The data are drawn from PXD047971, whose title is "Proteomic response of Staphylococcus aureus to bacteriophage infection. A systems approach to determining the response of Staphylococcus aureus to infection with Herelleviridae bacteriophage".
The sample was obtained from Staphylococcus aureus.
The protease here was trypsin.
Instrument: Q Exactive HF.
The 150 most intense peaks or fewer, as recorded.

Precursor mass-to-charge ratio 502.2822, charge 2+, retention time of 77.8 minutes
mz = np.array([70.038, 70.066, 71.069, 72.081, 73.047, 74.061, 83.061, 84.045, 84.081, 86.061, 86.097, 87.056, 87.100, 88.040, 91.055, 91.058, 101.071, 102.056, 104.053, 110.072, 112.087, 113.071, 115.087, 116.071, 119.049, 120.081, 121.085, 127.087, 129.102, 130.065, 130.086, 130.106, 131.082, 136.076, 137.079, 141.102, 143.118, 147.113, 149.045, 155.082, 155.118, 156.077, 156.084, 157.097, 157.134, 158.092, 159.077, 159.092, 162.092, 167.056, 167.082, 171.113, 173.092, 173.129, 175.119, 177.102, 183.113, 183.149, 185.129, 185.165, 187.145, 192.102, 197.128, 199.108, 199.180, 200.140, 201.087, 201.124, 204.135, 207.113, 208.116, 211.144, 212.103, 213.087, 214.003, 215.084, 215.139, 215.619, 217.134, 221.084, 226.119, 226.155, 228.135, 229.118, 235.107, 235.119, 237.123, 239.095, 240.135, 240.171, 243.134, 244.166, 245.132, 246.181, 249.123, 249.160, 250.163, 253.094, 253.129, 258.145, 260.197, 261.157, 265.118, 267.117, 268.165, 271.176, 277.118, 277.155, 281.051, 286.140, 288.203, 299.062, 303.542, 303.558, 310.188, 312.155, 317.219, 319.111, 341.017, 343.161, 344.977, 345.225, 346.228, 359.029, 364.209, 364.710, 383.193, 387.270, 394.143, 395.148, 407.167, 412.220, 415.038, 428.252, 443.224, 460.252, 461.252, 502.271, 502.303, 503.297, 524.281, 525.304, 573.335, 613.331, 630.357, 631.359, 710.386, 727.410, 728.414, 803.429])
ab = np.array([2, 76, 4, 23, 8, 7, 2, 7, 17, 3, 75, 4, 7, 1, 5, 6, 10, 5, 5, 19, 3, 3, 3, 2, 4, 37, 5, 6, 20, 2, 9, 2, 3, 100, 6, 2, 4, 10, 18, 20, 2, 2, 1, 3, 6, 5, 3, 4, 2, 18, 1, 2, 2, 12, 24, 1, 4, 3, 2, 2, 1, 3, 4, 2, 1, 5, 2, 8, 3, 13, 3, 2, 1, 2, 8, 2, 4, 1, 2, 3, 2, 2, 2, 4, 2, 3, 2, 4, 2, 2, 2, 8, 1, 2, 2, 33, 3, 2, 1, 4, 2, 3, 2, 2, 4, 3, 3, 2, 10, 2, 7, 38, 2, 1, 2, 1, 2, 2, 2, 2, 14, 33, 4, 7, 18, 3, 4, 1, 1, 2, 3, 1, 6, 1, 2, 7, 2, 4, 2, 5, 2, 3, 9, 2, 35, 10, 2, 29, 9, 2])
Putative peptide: YLPGLDGLR
Match probability: 95%
Mods: none
Formula: C46H74N12O13
Calculated mass: 1002.5498 Da
Bonds covered: 7 of 8
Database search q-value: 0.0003
Source protein: O-acetyltransferase OatA (oatA, Q99R71)
Position in protein: 17-25
Protein's organism: Staphylococcus aureus
Measured neutral mass: 1002.550 Da
Order not shown by the fragments: Y1-L2
Fragment matches: Y immonium at 136.076; P immonium at 70.066; L/I immonium at 86.097; y6 at 630.357; a2 at 249.160; y3 at 345.225; y7 at 727.410; y1 at 175.119; internal-PG at 155.082; y7++ at 364.209; y6 isotope at 631.359; y5 at 573.335; y7 isotope at 728.414; internal-LD-CO at 201.124; y2 at 288.203; y4 at 460.252; L/I immonium isotope at 87.100; Y immonium isotope at 137.079; internal-PG-CO at 127.087; y1-NH3 at 158.092; P immonium isotope at 71.069; internal-LPG at 268.165; y3 isotope at 346.228; internal-PGLD at 383.193; internal-GL-CO at 143.118; internal-LD at 229.118; y7++ isotope at 364.710; a2 isotope at 250.163; internal-LP-CO at 183.149; y2-NH3 at 271.176; R-NH3 immonium at 112.087; y4-NH3 at 443.224; y6-NH3 at 613.331; internal-GLDG at 343.161; y7-NH3 at 710.386; internal-GL at 171.113; internal-LP at 211.144; b2 at 277.155; y4 isotope at 461.252; internal-GLD at 286.140; D immonium at 88.040; internal-PG isotope at 156.084